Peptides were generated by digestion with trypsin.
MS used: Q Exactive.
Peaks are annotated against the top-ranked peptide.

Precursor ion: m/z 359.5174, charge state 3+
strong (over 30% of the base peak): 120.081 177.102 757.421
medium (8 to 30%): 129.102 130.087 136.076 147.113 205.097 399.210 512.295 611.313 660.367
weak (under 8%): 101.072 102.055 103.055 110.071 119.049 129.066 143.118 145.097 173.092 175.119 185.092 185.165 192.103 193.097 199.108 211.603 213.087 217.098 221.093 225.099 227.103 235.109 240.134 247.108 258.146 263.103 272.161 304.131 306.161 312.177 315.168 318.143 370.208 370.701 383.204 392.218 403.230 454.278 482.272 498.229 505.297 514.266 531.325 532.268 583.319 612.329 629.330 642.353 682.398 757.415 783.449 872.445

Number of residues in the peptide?
9 residues long.

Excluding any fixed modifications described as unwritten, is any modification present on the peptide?
None.

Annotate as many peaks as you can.
147.113,y1 +K
531.325,y4 +RVE
660.367,y5 +E
757.421,y6 +P
872.445,y7 +D
205.097,b2 +GF
129.102,y1-H2O
130.087,y1-NH3
258.146,y2-H2O
642.353,y5-H2O
370.208,y6-H2O++
370.701,y6-NH3++
177.102,a2
185.092,int(DP-CO)
199.108,int(PE-CO)
213.087,int(DP)
227.103,int(PE)
235.109,int(FD-CO)
263.103,int(FD)
383.204,int(PER)
482.272,int(PERV)
498.229,int(DPER)
611.313,int(PERVE)
102.055,imm(E)
120.081,imm(F)

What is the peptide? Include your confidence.
1. GFDPERVEK: very strong, 99%